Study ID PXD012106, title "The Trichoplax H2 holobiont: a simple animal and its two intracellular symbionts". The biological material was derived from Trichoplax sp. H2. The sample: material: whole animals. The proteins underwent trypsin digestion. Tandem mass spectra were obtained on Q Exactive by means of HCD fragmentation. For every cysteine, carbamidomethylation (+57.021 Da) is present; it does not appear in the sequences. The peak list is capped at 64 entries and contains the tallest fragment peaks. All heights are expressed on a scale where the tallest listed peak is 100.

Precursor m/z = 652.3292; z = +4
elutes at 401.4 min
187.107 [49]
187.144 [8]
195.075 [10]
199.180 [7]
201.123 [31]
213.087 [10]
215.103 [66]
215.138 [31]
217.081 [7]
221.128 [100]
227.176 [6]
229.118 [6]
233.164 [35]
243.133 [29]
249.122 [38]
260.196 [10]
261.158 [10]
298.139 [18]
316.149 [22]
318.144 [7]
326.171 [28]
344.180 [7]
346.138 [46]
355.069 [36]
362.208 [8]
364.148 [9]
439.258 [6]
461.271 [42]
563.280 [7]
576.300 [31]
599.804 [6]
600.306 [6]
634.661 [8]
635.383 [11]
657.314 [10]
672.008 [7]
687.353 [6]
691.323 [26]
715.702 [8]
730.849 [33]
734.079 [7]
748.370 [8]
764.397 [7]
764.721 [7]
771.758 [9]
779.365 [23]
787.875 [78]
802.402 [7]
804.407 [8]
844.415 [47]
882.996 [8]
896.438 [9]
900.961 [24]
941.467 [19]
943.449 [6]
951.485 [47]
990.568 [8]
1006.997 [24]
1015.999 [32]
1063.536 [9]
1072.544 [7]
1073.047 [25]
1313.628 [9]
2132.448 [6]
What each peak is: 260.196 [y(2) +LK] | 461.271 [y(4) +SN] | 691.323 [y(6) +DD] | 804.407 [y(7) +I] | 941.467 [y(8) +H] | 599.804 [y(10)²⁺ +KE] | 1313.628 [y(11) +D] | 657.314 [y(11)²⁺] | 730.849 [y(12)²⁺ +F] | 787.875 [y(13)²⁺ +N] | 844.415 [y(14)²⁺ +I] | 563.280 [y(14)³⁺] | 900.961 [y(15)²⁺ +L] | 951.485 [y(16)²⁺ +T] | 634.661 [y(16)³⁺] | 1072.544 [y(18)²⁺ +LE] | 764.397 [y(19)³⁺ +F] | 215.103 [b(2) +VD] | 316.149 [b(3) +T] | 576.300 [b(5) +FL] | 1015.999 [b(17)²⁺] | 779.365 [y(13)-NH3²⁺] | 1063.536 [y(18)-H2O²⁺] | 298.139 [b(3)-H2O] | 1006.997 [b(17)-H2O²⁺] | 187.107 [a(2)] | 187.144 [TL-CO internal] | 199.180 [LI-CO internal] | 201.123 [ID-CO internal] | 215.138 [TL internal] | 217.081 [DT internal] | 221.128 [TF-CO internal] | 227.176 [LI internal] | 229.118 [ID internal] | 233.164 [FL-CO internal] | 243.133 [LE internal] | 249.122 [TF internal] | 261.158 [FL internal] | 326.171 [LET-H2O internal] | 344.180 [LET internal] | 346.138 [DTF-H2O internal] | 362.208 [TFL internal] | 364.148 [DTF internal] | 600.306 [y(10)²⁺ isotope]
Candidate: VDTFLETLINFDKEHIDDSNLK (secure, 99%)
PTMs: none
Calculated monoisotopic mass: 2605.2912 Da
Bonds covered: 17 of 21
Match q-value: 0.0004
Protein: AAA+ ATPase domain-containing protein (TRIADDRAFT_20411, B3RPT9)
Position in protein: 3196-3217
Neutral mass: 2605.288 Da
Order not fixed by the main ion series: V1-D2, K13-E14, S19-N20, L21-K22